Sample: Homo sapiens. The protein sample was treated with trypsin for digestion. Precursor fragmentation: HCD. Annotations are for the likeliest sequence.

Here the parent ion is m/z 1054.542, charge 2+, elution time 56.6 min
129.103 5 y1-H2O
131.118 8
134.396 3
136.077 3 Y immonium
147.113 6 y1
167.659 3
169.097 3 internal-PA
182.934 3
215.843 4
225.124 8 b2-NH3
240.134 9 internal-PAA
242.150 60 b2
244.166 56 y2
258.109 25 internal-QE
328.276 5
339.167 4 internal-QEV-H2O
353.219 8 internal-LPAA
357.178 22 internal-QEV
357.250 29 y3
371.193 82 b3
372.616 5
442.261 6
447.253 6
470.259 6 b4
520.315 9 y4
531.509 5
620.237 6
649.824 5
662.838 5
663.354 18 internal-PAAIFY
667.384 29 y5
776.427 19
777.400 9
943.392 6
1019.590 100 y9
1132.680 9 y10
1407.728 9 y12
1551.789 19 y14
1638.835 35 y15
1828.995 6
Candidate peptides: {"IQEVSGSC(cam)N(deam)LPAAIFYLPK": "secure, 99%"}
Formula: C96H150N22O29S | Monoisotopic mass: 2107.0660 Da | Intensity explained: 84% | Bonds covered: 12 of 18 | Protein's organism: Homo sapiens | Residues whose order the peaks leave open: I1-Q2, G6-S7, C8-N9, P11-I14